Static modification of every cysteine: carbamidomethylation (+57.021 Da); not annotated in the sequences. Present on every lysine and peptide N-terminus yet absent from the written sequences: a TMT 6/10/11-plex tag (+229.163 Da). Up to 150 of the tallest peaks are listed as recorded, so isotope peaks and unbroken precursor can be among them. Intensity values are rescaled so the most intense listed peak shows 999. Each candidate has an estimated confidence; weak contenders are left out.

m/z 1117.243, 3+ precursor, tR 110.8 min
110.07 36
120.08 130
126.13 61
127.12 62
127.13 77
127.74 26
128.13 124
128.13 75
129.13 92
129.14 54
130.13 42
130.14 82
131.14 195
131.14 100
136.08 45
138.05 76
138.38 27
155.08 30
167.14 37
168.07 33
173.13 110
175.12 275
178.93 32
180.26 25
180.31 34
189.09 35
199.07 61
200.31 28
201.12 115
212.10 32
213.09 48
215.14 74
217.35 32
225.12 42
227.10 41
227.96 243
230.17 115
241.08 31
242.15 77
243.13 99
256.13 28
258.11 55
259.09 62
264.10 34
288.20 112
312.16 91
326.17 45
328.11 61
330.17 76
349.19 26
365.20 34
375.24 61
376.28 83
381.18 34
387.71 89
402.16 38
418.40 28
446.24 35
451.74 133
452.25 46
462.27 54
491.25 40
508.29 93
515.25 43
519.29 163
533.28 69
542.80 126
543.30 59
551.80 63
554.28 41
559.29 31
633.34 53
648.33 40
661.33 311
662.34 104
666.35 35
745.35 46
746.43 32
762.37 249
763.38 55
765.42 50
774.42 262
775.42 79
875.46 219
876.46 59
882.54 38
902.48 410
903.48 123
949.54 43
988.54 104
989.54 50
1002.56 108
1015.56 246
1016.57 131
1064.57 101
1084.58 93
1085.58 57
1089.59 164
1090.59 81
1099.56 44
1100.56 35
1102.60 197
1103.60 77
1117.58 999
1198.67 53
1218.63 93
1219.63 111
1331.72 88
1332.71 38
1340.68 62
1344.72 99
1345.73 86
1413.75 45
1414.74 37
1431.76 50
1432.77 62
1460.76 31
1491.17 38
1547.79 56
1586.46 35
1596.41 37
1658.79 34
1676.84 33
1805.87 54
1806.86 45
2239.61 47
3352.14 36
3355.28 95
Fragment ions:
reporter: 126.13
reporter: 127.12
reporter: 127.13
reporter: 128.13
reporter: 128.13
reporter: 129.13
reporter: 129.14
reporter: 130.13
reporter: 130.14
reporter: 131.14
reporter: 131.14
int(LS-CO): 173.13
y(1): 175.12
int(LS): 201.12
int(TL): 215.14
int(LE-H2O): 225.12
intact tag: 230.17
int(EE-H2O): 241.08
int(QL): 242.15
int(LE): 243.13
int(EE): 259.09
y(2): 288.20
int(SLE-H2O): 312.16
int(SLE): 330.17
y(3): 375.24
b(2): 446.24
y(4): 462.27
y(5): 519.29
b(3): 533.28
a(4): 633.34
y(6): 648.33
b(4): 661.33
b(4) M+1: 662.34
y(7)-NH3: 745.35
y(7): 762.37
y(7) M+1: 763.38
b(5): 774.42
b(5) M+1: 775.42
y(8): 875.46
y(8) M+1: 876.46
b(6): 902.48
b(6) M+1: 903.48
y(9): 988.54
y(9) M+1: 989.54
b(7): 1015.56
b(7) M+1: 1016.57
b(8)-H2O: 1084.58
b(8)-H2O M+1: 1085.58
y(10): 1089.59
y(10) M+1: 1090.59
b(8): 1102.60
b(8) M+1: 1103.60
y(11): 1218.63
y(11) M+1: 1219.63
y(12): 1331.72
y(12) M+1: 1332.71
b(10): 1344.72
b(10) M+1: 1345.73
b(11)-H2O: 1413.75
b(11)-H2O M+1: 1414.74
b(11): 1431.76
b(11) M+1: 1432.77
y(13): 1460.76
y(14): 1547.79
y(15): 1676.84
y(16): 1805.87
y(16) M+1: 1806.86
Call: SESQLQLSLESLEESELETLINEGSSLR
Estimated probability: 99%
Other contenders: none close
Mods: only the fixed ones; Theoretical neutral mass: 3348.6987 Da; From protein: Lysine-specific demethylase 5 (Kdm5, Q9VMJ7); Residues whose order the peaks leave open: S1-E2, L9-E10

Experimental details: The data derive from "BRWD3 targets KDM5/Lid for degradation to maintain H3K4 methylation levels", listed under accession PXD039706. Source species: Drosophila melanogaster. The sample: material: embryos; time: 18-24 h after egg laying; extract: anti-HA immunoprecipitation; mixed conditions: BRWD3-HA IP and Oregon-R control IP, 3 replicates each. The peptides result from digestion with trypsin. Data were collected with HCD fragmentation on Orbitrap Fusion.